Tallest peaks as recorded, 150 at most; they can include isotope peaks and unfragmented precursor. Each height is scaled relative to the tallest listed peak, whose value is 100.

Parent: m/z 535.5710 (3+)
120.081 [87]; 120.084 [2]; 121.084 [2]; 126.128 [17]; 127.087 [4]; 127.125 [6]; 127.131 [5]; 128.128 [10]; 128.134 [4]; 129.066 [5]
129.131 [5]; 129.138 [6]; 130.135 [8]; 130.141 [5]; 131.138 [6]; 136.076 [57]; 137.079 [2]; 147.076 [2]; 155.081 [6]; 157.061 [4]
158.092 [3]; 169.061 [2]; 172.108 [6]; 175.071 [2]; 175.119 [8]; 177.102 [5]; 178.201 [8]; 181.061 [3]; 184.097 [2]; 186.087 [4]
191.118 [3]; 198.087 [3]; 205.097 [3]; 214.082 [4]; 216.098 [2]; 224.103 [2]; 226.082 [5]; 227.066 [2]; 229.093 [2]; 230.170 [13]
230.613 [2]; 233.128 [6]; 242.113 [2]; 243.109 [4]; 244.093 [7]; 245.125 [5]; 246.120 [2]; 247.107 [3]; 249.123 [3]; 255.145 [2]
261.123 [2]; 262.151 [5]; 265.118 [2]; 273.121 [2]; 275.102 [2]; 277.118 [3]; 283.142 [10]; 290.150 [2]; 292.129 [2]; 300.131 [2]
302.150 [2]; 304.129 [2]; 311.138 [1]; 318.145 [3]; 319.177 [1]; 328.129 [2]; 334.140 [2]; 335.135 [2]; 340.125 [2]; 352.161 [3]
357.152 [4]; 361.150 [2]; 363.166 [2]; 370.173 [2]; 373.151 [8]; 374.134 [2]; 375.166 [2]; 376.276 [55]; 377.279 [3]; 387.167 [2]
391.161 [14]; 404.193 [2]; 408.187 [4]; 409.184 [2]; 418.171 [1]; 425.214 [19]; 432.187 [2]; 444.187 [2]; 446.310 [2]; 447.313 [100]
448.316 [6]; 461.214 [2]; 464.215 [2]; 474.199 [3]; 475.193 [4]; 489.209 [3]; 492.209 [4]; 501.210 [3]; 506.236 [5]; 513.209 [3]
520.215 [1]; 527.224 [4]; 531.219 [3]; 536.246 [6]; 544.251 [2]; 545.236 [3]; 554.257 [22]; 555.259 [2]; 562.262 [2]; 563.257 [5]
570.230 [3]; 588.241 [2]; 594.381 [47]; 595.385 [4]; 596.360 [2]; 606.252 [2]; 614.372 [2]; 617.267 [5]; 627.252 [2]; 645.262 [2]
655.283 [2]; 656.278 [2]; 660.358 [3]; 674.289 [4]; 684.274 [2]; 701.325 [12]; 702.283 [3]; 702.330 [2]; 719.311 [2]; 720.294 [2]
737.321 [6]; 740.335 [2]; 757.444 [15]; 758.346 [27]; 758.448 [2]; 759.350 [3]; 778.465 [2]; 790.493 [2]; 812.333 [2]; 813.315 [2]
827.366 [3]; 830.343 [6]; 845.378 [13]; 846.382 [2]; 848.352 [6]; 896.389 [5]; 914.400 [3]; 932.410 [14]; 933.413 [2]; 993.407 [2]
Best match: QDFPGQSSGFEYSR (0.99)
Theoretical neutral mass: 1603.6903 Da
Intensity explained: 51%
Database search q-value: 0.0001
Order not fixed by the main ion series: Q1-D2, P4-G5
Fragment ions:
120.081 immonium F
121.084 immonium F 13C
126.128 tag reporter
127.087 PG-CO internal
127.125 tag reporter
127.131 tag reporter
128.128 tag reporter
128.134 tag reporter
129.131 tag reporter
129.138 tag reporter
130.135 tag reporter
130.141 tag reporter
131.138 tag reporter
136.076 immonium Y
137.079 immonium Y 13C
147.076 SS-CO internal
155.081 PG internal
157.061 SS-H2O internal
158.092 y1-NH3
175.071 SS internal
175.119 y1
177.102 GF-CO internal
186.087 GQ internal
205.097 GF internal
216.098 a2
226.082 b2-H2O
227.066 b2-NH3
244.093 b2
245.125 y2-NH3
249.123 FE-CO internal
262.151 y2
273.121 GQS internal
277.118 FE internal
283.142 PGQ internal
292.129 SGF internal
302.150 FPG internal
334.140 GFE internal
363.166 a3
370.173 PGQS internal
373.151 b3-H2O
374.134 b3-NH3
391.161 b3
408.187 y3-NH3
425.214 y3
527.224 b5-H2O
536.246 y4-H2O
545.236 b5
554.257 y4
555.259 y4 13C
655.283 b6-H2O
701.325 y5
702.330 y5 13C
740.335 y6-H2O
758.346 y6
759.350 y6 13C
827.366 y7-H2O
845.378 y7
846.382 y7 13C
914.400 y8-H2O
932.410 y8
933.413 y8 13C

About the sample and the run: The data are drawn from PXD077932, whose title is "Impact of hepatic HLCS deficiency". The sample originates from Mus musculus. Sample conditions: run type: fraction series; material: liver; genotype: Hlcs floxed; time: 24 h fasted; tmt mix: eGFP-injected control and iCre-injected Hlcs liver knockout; fraction: 16. Digestion: trypsin. Instrument: Orbitrap Fusion Lumos, HCD.